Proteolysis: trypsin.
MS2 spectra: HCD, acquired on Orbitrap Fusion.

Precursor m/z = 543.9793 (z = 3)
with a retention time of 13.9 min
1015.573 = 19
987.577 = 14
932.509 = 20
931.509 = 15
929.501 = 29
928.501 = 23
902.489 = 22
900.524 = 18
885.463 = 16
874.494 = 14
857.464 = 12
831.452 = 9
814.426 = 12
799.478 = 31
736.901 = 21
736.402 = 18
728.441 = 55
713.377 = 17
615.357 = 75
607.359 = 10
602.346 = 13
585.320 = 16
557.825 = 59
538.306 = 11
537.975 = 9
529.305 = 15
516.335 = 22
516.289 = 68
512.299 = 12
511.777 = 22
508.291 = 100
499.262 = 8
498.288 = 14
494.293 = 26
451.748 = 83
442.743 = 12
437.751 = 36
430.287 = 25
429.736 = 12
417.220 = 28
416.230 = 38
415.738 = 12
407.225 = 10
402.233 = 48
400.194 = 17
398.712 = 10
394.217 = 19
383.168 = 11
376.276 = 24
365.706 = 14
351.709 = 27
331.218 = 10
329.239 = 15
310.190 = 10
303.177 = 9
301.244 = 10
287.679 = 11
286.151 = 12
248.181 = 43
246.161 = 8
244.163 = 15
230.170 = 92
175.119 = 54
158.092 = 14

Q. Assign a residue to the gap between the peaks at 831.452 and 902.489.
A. Observed 71.037, residue mass 71.037, matched to alanine (A).

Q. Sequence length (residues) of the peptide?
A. Peptide length = 12 residues.

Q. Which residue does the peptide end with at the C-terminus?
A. The residue is arginine (R).

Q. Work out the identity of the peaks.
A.
175.119 y1 +R
303.177 y2 +Q
417.220 y3 +N
516.289 y4 +V
615.357 y5 +V
728.441 y6 +L
799.478 y7 +A
900.524 y8 +T
602.346 b3 +[+229.1629]-RES
365.706 b4 2+ +Q
831.452 b5 +T
416.230 b5 2+
902.489 b6 +A
451.748 b6 2+
1015.573 b7 +L
508.291 b7 2+
557.825 b8 2+ +V
607.359 b9 2+ +V
158.092 y1-NH3
286.151 y2-NH3
400.194 y3-NH3
499.262 y4-NH3
498.288 b2-NH3
585.320 b3-NH3
713.377 b4-NH3
814.426 b5-NH3
407.225 b5-H2O 2+
885.463 b6-NH3
442.743 b6-H2O 2+
874.494 a6
987.577 a7
537.975 precursor-H2O 3+
538.306 precursor-NH3 3+
230.170 intact tag

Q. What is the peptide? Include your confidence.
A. [+229.1629]-RESQTALVVNQR [secure]

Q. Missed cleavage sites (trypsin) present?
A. 1 (after R1).

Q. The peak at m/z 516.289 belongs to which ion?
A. Peak m/z 516.289 -> y4: the last 4 residues (VNQR), charge 1+.

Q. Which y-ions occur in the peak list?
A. y1, y2, y3, y4, y5, y6, y7 and y8.